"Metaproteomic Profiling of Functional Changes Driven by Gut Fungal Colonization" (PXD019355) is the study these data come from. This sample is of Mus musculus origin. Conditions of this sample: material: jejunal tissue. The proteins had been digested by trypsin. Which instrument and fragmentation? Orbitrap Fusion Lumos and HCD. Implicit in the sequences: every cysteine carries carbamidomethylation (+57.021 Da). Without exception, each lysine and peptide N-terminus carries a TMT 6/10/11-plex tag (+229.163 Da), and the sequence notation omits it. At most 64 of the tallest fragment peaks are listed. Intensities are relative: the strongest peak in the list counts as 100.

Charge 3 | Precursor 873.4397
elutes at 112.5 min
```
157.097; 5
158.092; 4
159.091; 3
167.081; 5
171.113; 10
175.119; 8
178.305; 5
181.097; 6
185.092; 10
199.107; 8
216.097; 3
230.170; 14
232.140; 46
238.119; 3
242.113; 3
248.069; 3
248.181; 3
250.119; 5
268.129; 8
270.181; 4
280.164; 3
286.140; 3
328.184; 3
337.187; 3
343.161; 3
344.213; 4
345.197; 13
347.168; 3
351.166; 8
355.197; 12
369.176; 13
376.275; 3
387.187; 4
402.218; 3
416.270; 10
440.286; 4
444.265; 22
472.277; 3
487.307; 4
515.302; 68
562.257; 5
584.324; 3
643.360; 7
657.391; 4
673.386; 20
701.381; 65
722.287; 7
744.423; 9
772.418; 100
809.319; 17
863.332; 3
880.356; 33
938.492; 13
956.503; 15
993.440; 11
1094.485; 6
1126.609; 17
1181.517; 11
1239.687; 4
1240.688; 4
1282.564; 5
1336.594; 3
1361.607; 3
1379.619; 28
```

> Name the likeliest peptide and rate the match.
1. DVAWAPSIGLPTSTIASCSQDGR - almost certain, 99%

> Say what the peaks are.
internal-PS-CO 157.097
y(1)-NH3 158.092
imm W 159.091
internal-PS-H2O 167.081
internal-VA 171.113
y(1) 175.119
internal-PT-H2O 181.097
internal-PS 185.092
internal-PT 199.107
internal-SQ 216.097
tag ion 230.170
y(2) 232.140
y(4)²⁺ 238.119
internal-SC 248.069
internal-PTS-H2O 268.129
internal-PTS 286.140
b(1) 345.197
y(3) 347.168
internal-PSIG 355.197
internal-PTST 387.187
a(2) 416.270
b(2) 444.265
a(3) 487.307
b(3) 515.302
y(5) 562.257
a(4) 673.386
b(4) 701.381
y(6) 722.287
a(5) 744.423
b(5) 772.418
y(7) 809.319
y(8)-NH3 863.332
y(8) 880.356
b(7)-H2O 938.492
b(7) 956.503
y(9) 993.440
y(10) 1094.485
b(9) 1126.609
y(11) 1181.517
b(10) 1239.687
b(10) M+1 1240.688
y(12) 1282.564
y(13)-H2O 1361.607
y(13) 1379.619

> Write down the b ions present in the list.
b1, b2, b3, b4, b5, b7, b9 and b10.

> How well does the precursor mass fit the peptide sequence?
The calculated m/z is 873.4409, so the error is -1.4 ppm.